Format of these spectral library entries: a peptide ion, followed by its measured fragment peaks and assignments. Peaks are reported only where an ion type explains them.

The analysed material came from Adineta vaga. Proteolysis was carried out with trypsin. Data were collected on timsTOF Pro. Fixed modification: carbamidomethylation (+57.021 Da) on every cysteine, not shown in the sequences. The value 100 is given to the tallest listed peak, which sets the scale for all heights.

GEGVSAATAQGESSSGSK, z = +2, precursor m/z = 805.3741
244.094/24 b3
315.168/34 int(GVSA)
378.200/35 y4
473.237/19 a6
483.219/14 b6-H2O
501.230/32 b6
544.274/18 a7
552.258/24 y6
554.258/30 b7-H2O
572.265/47 b7
673.315/20 b8
712.340/18 y16^2
726.340/35 b9-H2O
738.326/100 y8
744.355/20 b9
796.363/32 prec-H2O^2
796.865/44 prec-NH3^2
849.353/12 y9-NH3
866.381/68 y9
872.405/13 b10
937.422/77 y10
1038.469/60 y11
1039.468/66 y11 iso1
1109.509/73 y12
1180.544/49 y13
1267.585/39 y14
How sure: 99%

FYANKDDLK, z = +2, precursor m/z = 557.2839
260.199/8 y2
283.144/25 a2
375.226/4 y3
402.219/14 y7^2
429.211/6 int(ANKD)
472.242/6 y4-H2O
483.746/21 y8^2
490.252/9 y4
548.771/10 prec-NH3^2
618.348/19 y5
715.367/10 y6-NH3
732.388/38 y6
739.344/5 b6
785.414/11 y7-H2O
803.429/100 y7
837.354/6 b7-NH3
854.374/28 b7
948.479/4 y8-H2O
966.488/28 y8
How sure: 99%